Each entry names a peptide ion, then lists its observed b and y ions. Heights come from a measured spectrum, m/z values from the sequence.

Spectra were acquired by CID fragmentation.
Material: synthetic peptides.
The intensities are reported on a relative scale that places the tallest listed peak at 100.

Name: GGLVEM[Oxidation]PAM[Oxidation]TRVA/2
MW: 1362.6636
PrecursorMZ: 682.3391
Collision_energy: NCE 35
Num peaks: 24
228.134 5 b3
327.203 7 b4
345.224 5 y3
381.202 3 y7++
446.272 17 y4
454.720 2 y8++
456.245 9 b5
519.241 9 y9++
568.776 11 y10++
588.281 30 b11++
593.308 12 y5
603.281 34 b6
625.318 8 y11++
637.815 71 b12++
664.345 21 y6
700.333 2 b7
761.397 100 y7
771.371 5 b8
908.433 35 y8
918.406 13 b9
1019.454 8 b10
1037.475 37 y9
1136.544 3 y10
1175.555 2 b11

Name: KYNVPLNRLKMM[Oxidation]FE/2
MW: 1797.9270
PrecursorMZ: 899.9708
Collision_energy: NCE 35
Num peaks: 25
295.129 3 y2
442.164 7 y3
505.277 17 b4
573.205 7 y4
613.872 3 b10++
647.836 10 y10++
679.392 10 b11++
697.370 21 y11++
701.300 7 y5
715.414 7 b6
752.910 100 b12++
754.392 17 y12++
814.384 7 y6
826.444 97 b13++
829.457 3 b7
835.923 48 y13++
970.485 3 y7
985.558 7 b8
1084.528 7 y8
1098.642 14 b9
1197.612 3 y9
1226.737 31 b10
1294.665 83 y10
1357.777 10 b11
1393.733 10 y11

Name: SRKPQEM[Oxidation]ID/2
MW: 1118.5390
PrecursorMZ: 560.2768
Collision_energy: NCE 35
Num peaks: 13
244.140 15 b2
247.129 4 y2
363.698 4 b6++
372.235 27 b3
394.164 8 y3
437.216 27 b7++
493.758 100 b8++
523.207 4 y4
597.347 23 b5
726.389 19 b6
748.318 15 y6
873.425 4 b7
876.413 12 y7